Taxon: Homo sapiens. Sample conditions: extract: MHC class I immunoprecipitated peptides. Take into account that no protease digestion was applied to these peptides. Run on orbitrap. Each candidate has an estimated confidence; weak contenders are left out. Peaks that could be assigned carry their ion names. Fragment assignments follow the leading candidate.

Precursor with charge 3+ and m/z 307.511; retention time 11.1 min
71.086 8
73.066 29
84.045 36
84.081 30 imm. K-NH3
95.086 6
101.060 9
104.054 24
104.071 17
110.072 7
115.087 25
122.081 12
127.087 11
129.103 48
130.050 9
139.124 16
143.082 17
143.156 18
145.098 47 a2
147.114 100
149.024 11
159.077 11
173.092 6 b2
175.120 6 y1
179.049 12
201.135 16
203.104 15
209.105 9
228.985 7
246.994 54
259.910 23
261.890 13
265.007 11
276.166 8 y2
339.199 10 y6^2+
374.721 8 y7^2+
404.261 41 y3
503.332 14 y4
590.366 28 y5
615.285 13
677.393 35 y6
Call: TAASSVKTR
How sure: secure, 99%
Other candidates: n/a
Mods: none; Molecular formula: C37H69N13O14; Precursor neutral mass: 919.511 Da; Residues whose order the peaks leave open: T1-A2